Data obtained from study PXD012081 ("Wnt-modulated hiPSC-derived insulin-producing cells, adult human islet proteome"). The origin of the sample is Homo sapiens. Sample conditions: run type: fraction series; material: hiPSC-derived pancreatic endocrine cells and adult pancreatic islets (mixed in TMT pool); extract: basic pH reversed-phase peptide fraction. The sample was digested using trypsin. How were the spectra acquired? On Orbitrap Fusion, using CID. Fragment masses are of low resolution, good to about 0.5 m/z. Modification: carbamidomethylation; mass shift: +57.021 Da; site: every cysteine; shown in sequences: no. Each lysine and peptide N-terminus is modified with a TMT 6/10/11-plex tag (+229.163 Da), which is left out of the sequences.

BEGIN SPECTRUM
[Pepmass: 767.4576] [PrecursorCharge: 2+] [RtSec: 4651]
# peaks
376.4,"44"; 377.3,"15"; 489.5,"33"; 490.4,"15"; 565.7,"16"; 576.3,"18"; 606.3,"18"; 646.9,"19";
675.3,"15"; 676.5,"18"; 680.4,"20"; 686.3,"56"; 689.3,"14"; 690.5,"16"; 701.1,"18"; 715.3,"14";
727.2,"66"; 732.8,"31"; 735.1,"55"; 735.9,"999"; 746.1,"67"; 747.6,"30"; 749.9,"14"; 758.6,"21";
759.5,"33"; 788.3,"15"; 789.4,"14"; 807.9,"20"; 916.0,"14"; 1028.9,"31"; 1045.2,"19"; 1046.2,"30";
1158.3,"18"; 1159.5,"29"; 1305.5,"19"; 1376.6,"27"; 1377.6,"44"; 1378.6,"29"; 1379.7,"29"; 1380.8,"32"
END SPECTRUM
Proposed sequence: M[+15.9949]LAQVQELK - 90%
Mods: oxidation on M1; Theoretical neutral mass: 1532.9002 Da; Intensity explained: 7%; Taxon: Homo sapiens; Precursor neutral mass: 1532.901 Da; Order taken from the database: M1-Q4, Q6-E7
Explained peaks: y1 = 376.4 | y2 = 489.5 | y1 13C = 377.3 | y2 13C = 490.4 | b5 = 788.3 | b4 = 689.3